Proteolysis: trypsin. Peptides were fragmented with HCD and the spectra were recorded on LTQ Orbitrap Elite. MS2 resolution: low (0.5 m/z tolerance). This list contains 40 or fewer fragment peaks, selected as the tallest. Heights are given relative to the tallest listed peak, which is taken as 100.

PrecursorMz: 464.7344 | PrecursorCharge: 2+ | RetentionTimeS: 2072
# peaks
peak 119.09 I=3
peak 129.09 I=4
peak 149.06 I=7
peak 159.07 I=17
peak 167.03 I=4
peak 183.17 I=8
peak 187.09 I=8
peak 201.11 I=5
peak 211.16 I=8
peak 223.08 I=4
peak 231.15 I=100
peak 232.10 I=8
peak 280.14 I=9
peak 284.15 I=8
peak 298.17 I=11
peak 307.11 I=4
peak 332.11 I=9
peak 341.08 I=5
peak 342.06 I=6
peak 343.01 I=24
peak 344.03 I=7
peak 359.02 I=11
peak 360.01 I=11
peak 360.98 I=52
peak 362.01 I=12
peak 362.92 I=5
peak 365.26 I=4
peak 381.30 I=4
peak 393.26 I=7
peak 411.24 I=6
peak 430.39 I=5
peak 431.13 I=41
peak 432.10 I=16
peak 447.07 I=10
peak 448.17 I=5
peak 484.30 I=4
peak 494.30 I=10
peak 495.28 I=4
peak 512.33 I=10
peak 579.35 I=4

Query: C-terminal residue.
Aspartate, written D.

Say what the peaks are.
y2: 231.15
y3: 332.11
b2: 187.09
b3: 284.15
b5: 484.30
b6-H2O: 579.35
a2: 159.07

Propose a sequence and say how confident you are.
DAPLSLTPD - 98%

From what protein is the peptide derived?
cellulase (Ccel_0429, B8I5Z5, Ruminiclostridium cellulolyticum), residues 171 to 179.

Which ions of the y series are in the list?
y2 and y3.